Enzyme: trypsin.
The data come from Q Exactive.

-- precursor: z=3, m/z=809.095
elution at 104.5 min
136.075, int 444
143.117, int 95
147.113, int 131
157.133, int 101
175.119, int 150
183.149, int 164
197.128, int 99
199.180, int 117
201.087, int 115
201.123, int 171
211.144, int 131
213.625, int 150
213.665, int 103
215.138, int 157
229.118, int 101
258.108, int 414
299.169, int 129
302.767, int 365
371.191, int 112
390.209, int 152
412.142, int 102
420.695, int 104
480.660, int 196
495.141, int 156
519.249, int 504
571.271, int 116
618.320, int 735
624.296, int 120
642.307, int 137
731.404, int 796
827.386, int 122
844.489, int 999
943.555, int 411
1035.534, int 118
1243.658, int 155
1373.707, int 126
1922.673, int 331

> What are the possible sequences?
* GAELEAAINALEDGQVLLVENTR (firm)

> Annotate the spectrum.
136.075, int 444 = n/a
143.117, int 95 = n/a
147.113, int 131 = n/a
157.133, int 101 = n/a
175.119, int 150 = y1
183.149, int 164 = n/a
197.128, int 99 = n/a
199.180, int 117 = n/a
201.087, int 115 = int. AE
201.123, int 171 = int. VE-28
211.144, int 131 = n/a
213.625, int 150 = n/a
213.665, int 103 = n/a
215.138, int 157 = n/a
229.118, int 101 = int. VE
258.108, int 414 = b3
299.169, int 129 = int. AIN
302.767, int 365 = n/a
371.191, int 112 = b4
390.209, int 152 = y3
412.142, int 102 = n/a
420.695, int 104 = n/a
480.660, int 196 = n/a
495.141, int 156 = n/a
519.249, int 504 = y4
571.271, int 116 = b6
618.320, int 735 = y5
624.296, int 120 = b7-18
642.307, int 137 = b7
731.404, int 796 = y6
827.386, int 122 = n/a
844.489, int 999 = y7
943.555, int 411 = y8
1035.534, int 118 = b11-18
1243.658, int 155 = y11
1373.707, int 126 = n/a
1922.673, int 331 = n/a

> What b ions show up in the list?
b3, b4, b6 and b7.

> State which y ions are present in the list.
y1, y3, y4, y5, y6, y7, y8 and y11.

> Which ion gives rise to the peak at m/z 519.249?
The peak at m/z 519.249 is assigned to y4, which represents the last 4 residues (ENTR), charge 1+.